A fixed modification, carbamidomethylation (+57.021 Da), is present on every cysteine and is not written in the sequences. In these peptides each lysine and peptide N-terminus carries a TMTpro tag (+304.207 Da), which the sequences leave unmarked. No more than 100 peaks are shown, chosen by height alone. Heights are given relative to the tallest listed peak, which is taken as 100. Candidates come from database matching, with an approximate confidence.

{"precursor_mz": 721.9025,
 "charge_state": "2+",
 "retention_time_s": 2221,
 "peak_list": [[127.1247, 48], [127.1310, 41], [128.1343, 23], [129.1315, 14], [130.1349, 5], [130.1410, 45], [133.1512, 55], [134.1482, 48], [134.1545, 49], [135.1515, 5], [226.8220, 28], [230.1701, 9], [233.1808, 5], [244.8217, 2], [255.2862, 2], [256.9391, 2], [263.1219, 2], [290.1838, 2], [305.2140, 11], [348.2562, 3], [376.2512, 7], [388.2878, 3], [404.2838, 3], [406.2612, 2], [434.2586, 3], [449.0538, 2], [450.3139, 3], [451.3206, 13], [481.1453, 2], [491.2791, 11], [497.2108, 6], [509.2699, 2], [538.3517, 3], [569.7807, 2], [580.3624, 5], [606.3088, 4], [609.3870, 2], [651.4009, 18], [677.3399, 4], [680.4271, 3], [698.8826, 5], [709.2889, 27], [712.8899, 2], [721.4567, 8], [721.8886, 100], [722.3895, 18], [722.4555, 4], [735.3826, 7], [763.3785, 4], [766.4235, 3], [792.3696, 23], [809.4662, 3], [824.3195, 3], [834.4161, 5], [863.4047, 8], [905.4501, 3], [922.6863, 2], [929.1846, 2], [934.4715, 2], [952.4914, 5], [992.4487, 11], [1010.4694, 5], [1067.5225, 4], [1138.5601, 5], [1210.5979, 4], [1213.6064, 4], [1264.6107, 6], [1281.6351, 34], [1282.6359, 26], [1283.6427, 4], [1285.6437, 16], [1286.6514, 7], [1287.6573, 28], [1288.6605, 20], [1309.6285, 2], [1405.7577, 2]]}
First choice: EAEEAASK 90%
Modifications: only the fixed ones
Elemental formula: C49[13C]14H105N11[15N]4O22
Mass error: -0.4 ppm
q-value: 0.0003
Order taken from the database: A2-E3
Peak assignments:
mz,ion
127.1247,tag reporter
127.1310,tag reporter
128.1343,tag reporter
129.1315,tag reporter
130.1349,tag reporter
130.1410,tag reporter
133.1512,tag reporter
134.1482,tag reporter
134.1545,tag reporter
135.1515,tag reporter
305.2140,intact tag
406.2612,a_1
434.2586,b_1
451.3206,y_1
538.3517,y_2
609.3870,y_3
680.4271,y_4
712.8899,p-18^2+
735.3826,a_4
763.3785,b_4
809.4662,y_5
834.4161,b_5
905.4501,b_6

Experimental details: Enzyme: trypsin. Instrument of acquisition: Orbitrap Fusion Lumos.